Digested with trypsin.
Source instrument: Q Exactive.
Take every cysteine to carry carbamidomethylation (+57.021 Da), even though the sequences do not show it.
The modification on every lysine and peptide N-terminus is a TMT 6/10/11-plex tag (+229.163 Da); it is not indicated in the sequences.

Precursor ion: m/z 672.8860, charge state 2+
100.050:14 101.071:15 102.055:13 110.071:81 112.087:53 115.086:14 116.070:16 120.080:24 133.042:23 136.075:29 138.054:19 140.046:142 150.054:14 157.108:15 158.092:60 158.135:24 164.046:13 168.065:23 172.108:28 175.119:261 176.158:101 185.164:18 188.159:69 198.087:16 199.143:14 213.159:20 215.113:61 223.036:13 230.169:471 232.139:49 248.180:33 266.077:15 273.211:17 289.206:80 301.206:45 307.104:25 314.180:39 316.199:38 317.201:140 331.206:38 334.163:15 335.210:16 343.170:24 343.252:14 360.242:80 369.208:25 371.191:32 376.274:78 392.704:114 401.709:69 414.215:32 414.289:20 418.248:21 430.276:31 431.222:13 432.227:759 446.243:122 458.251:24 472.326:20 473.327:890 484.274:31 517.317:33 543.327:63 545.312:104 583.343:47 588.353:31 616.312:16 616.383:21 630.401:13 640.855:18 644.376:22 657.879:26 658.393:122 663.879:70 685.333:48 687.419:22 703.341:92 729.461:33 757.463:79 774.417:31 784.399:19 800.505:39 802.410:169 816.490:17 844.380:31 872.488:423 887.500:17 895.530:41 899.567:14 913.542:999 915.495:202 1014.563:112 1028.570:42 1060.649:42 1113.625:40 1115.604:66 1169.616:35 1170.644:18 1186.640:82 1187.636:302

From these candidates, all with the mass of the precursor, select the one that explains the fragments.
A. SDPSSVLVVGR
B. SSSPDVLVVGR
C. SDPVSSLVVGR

Answer A: SDPSSVLVVGR. b and y ion matches: 17 for A, 13 for B and 15 for C.

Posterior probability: 0.99
Peak annotations:
175.12: y1 +R
232.14: y2 +G
331.21: y3 +V
430.28: y4 +V
729.46: y7 +SVL
816.49: y8 +S
913.54: y9 +P
1028.57: y10 +D
317.20: b1 +S
432.23: b2 +D
616.31: b4 +PS
703.34: b5 +S
802.41: b6 +V
915.50: b7 +L
1014.56: b8 +V
1113.63: b9 +V
1170.64: b10 +G
157.11: y1-18
158.09: y1-17
215.11: y2-17
314.18: y3-17
895.53: y9-18
414.22: b2-18
685.33: b5-18
784.40: b6-18
289.21: a1
774.42: a6
887.50: a7
663.88: parent-18^2
185.16: int VL-28
199.14: int VV
213.16: int VL
371.19: int PSSV
484.27: int PSSVL
583.34: int PSSVLV
112.09: R-17 immonium
230.17: cleaved tag